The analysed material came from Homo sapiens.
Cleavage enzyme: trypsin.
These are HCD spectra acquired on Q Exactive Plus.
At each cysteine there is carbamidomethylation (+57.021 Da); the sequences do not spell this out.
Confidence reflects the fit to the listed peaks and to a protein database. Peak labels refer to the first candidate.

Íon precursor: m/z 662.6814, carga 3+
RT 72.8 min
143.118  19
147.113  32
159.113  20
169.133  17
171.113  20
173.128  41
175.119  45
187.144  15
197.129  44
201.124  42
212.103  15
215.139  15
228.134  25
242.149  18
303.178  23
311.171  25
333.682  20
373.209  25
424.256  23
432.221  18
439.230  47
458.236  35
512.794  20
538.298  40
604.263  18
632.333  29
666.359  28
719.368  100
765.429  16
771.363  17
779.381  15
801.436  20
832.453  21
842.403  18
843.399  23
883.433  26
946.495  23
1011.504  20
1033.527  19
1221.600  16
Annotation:
y1 +R 175.119
y3 +GA 303.178
y4 +E 432.221
y6 +SL 632.333
y7 +S 719.368
y8 +I 832.453
y9 +N 946.495
y10 +S 1033.527
y12 +ST 1221.600
b2 +[Delta:H(2)C(2)]-QG 212.103
b3 +V 311.171
b4 +Q 439.230
b5 +V 538.298
b6 +Q 666.359
b7 +V 765.429
internal IS-CO 173.128
internal IS 201.124
internal VQ 228.134
Ranked matches:
1. [Delta:H(2)C(2)]-QGVQVQVSTSNISSLEGAR - 90%
Modified residues: an acetaldehyde adduct on the N-terminus
Precursor mass error: +2.3 ppm
Backbone bonds with an ion: 14 of 18
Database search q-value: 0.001
From protein: Fatty acid synthase (FASN, P49327)
Location: 1935-1953
Precursor neutral mass: 1985.022 Da